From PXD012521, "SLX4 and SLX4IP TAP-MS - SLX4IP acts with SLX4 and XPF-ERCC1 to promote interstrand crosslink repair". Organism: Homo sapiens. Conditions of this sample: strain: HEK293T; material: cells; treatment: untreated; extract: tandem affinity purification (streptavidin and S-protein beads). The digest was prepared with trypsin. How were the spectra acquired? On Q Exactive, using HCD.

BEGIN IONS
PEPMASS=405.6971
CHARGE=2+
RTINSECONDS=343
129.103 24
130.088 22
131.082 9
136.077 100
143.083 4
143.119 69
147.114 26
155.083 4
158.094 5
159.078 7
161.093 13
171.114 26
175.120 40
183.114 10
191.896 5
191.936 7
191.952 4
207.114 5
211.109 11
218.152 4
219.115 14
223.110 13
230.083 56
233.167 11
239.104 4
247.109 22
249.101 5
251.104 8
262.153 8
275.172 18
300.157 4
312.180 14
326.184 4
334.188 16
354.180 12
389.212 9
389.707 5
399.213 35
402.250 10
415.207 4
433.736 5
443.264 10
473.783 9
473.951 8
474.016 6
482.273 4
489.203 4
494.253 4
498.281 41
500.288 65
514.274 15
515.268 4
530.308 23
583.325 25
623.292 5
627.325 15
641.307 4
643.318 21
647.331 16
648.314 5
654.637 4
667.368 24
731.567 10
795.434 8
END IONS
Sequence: YM(+15.99)GPAGAK, 99%
Mods: oxidation on M2
Elemental formula: C35H55N9O11S
Explained intensity: 33%
Bonds covered: 6 of 7
Protein match: DNA mismatch repair protein Msh2 (MSH2, P43246)
Residues: 66-73
Organism: Homo sapiens
Neutral mass: 809.380 Da
Fragment ions: y1-H2O at 129.103, y1-NH3 at 130.088, imm(Y) at 136.077, y1 at 147.114, y2 at 218.152, b2-CH4SO at 247.109, y3 at 275.172, y5 at 443.264, y6 at 500.288, y7-CH4SO at 583.325, y7 at 647.331